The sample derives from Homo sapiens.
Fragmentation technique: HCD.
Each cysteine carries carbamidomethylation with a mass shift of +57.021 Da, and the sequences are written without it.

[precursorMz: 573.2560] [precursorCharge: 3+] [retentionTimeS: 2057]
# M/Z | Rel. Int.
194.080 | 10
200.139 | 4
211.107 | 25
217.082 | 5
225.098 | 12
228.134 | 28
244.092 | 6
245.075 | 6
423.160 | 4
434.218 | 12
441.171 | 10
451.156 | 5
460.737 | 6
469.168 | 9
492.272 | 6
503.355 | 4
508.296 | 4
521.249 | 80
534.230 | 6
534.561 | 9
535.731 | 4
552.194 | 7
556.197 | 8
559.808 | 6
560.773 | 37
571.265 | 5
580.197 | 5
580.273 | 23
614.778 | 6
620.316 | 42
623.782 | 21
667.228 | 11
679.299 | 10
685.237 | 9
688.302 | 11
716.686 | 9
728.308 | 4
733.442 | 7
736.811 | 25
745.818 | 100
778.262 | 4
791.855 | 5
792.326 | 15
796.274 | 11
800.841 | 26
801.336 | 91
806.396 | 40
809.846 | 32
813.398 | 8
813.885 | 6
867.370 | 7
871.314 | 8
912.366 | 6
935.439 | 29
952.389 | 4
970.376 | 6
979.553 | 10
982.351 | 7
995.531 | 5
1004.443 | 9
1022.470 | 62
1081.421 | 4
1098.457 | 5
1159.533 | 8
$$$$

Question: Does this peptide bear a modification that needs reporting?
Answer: No.

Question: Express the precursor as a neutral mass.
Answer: Evaluating 3 × (m/z − 1.00728) gives 1716.746 Da.

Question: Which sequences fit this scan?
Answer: VQDESHSEWVSCVR (high)

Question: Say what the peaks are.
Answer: a2+ (200.139), b2-NH3+ (211.107), int. ES (217.082), int. SH (225.098), b2+ (228.134), int. QD (244.092), int. DE (245.075), y3+ (434.218), int. ESHS (441.171), int. DESH (469.168), y4+ (521.249), y9-H2O++ (571.265), y9++ (580.273), y10-H2O++ (614.778), y5+ (620.316), y10++ (623.782), y11-H2O++ (679.299), y11++ (688.302), y12-H2O++ (736.811), y12++ (745.818), y13-H2O++ (800.841), y13-NH3++ (801.336), y6+ (806.396), y13++ (809.846), b8+ (912.366), y7+ (935.439), y8+ (1022.470), b9-NH3+ (1081.421), y9+ (1159.533)

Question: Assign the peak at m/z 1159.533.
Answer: m/z 1159.533 = y9+; the last 9 residues (HSEWVSCVR), charge 1+.

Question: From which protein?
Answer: Small ribosomal subunit protein RACK1 (RACK1, P63244), residues 142 to 155.

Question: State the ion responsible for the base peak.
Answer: The ion observed at m/z 745.818 is y12++. It represents the last 12 residues (DESHSEWVSCVR), charge 2+.

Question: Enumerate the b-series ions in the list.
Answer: b2 and b8.